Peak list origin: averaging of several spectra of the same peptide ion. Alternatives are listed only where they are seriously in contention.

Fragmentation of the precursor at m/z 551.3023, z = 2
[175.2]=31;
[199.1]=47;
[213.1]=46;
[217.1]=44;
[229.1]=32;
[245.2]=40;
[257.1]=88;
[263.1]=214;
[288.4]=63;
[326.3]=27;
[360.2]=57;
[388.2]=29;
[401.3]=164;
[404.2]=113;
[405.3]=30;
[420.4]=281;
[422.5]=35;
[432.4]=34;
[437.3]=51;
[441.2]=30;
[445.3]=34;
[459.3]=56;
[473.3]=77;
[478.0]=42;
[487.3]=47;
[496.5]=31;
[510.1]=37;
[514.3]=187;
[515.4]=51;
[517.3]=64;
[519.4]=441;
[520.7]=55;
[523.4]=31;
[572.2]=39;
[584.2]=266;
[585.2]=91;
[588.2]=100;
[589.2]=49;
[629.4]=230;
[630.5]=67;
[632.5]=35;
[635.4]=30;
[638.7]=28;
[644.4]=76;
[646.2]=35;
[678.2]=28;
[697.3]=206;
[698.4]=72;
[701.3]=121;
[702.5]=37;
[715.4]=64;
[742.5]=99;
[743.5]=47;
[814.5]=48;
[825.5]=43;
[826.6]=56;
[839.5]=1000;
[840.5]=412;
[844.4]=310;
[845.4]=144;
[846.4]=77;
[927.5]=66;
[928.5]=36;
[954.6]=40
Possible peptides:
1) M[+15.9949]DPLDILIR	near certain, 99%
Modifications: oxidation on M1; Protein's organism: Escherichia coli; Stretches of unproven order: none
Identified fragments:
175.2 → y1
401.3 → y3
514.3 → y4
629.4 → y5
742.5 → y6
839.5 → y7
420.4 → y7^2+
954.6 → y8
263.1 → b2
360.2 → b3
473.3 → b4
588.2 → b5
701.3 → b6
814.5 → b7
927.5 → b8
515.4 → y4 isotope
589.2 → b5 isotope
630.5 → y5 isotope
743.5 → y6 isotope
840.5 → y7 isotope
928.5 → b8 isotope

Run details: Organism: Escherichia coli. Note that fragmentation was by CID. Expect fragment mass errors of up to 0.5 m/z.